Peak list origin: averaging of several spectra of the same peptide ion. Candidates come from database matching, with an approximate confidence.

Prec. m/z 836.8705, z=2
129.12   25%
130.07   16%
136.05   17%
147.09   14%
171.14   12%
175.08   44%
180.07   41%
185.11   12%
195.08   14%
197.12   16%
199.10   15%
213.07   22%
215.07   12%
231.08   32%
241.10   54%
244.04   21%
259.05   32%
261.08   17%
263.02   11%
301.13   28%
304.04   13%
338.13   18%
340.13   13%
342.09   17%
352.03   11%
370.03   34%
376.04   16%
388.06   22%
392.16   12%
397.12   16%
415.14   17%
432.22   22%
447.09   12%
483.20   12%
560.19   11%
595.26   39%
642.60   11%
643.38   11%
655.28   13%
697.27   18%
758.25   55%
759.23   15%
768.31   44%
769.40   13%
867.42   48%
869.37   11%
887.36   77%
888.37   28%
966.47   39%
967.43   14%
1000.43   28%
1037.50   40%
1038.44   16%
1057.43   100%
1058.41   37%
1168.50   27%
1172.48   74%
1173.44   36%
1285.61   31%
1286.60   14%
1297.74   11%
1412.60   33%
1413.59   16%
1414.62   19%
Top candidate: EEELDGLEYYQER (confidence 99%)
Molecular formula: C72H105N17O29
Calculated monoisotopic mass: 1671.7264 Da
Bonds covered: 11 of 12
Fragment ions: 136.05 is imm Y | 175.08 is y1 | 231.08 is a2 | 241.10 is b2-H2O | 259.05 is b2 | 304.04 is y2 | 370.03 is b3-H2O | 388.06 is b3 | 415.14 is y3-NH3 | 432.22 is y3 | 483.20 is b4-H2O | 595.26 is y4 | 655.28 is b6-H2O | 758.25 is y5 | 759.23 is y5+i | 768.31 is b7-H2O | 769.40 is b7-H2O+i | 869.37 is y6-H2O | 887.36 is y6 | 888.37 is y6+i | 1000.43 is y7 | 1057.43 is y8 | 1058.41 is y8+i | 1172.48 is y9 | 1173.44 is y9+i | 1285.61 is y10 | 1286.60 is y10+i | 1414.62 is y11

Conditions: The material is from Zea mays. The method of fragmentation was HCD. MS2 resolution: low (0.5 m/z tolerance).